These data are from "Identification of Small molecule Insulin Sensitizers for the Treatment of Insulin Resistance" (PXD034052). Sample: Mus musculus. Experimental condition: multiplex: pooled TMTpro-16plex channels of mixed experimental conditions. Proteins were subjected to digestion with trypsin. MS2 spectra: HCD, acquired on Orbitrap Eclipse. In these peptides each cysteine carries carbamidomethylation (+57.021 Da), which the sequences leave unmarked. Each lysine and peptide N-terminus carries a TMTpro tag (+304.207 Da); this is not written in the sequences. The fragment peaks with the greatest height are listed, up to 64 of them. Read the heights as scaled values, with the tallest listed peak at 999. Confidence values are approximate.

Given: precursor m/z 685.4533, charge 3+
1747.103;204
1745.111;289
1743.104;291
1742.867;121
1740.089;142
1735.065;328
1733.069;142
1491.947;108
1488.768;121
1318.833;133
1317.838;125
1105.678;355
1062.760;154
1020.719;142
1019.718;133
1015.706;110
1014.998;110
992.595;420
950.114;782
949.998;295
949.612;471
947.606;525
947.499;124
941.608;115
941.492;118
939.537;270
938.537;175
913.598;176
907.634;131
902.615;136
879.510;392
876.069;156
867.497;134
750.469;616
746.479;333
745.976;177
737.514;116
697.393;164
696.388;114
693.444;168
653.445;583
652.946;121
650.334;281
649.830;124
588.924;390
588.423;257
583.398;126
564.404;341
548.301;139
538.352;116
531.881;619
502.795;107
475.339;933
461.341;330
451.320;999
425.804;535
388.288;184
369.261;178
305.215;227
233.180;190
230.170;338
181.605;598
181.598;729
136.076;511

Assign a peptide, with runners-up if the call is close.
{"KLVILEGELK": "firm"}

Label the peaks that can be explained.
451.320 y(1); 475.339 b(3)^2+; 531.881 b(4)^2+; 750.469 y(4); 425.804 b(2)^2+; 992.595 y(6); 879.510 y(5); 1105.678 y(7); 564.404 y(2); 588.423 b(5)^2+; 305.215 cleaved tag; 369.261 b(1)^2+; 745.976 b(8)^2+; 693.444 y(3); 1062.760 b(4); 1318.833 y(9) iso1; 1317.838 y(9); 652.946 b(6)^2+; 737.514 b(1)

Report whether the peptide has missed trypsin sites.
1, C-terminal to K1.